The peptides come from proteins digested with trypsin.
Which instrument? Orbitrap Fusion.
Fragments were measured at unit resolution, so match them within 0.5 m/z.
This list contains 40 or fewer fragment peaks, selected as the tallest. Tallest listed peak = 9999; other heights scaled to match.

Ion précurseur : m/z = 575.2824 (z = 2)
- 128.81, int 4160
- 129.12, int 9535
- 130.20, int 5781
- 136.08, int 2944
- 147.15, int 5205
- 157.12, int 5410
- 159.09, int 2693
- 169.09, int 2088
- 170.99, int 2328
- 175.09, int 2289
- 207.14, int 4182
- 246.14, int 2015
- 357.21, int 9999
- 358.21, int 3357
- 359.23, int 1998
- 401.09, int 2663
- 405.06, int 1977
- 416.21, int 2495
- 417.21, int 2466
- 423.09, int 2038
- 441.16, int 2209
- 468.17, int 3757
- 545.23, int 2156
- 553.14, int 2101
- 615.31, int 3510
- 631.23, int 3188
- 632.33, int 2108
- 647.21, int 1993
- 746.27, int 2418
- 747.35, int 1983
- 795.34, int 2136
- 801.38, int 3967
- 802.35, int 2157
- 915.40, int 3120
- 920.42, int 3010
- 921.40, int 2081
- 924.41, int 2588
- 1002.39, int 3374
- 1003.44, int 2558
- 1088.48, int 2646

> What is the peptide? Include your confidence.
FSNWEEPLK
ID confidence: very high, 99%

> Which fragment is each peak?
129.12 (y(1)-H2O), 147.15 (y(1)), 159.09 (imm W), 207.14 (a(2)), 357.21 (y(3)), 358.21 (y(3) 13C), 401.09 (y(6)^2), 615.31 (y(5)), 647.21 (b(5)-NH3), 801.38 (y(6)), 802.35 (y(6) 13C), 915.40 (y(7)), 1002.39 (y(8)), 1003.44 (b(8))

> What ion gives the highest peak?
Assignment for m/z 357.21: y(3), i.e. the last 3 residues (PLK), charge 1+.

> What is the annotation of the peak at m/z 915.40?
The peak at m/z 915.40 is the ion y(7), which here means the last 7 residues (NWEEPLK), charge 1+.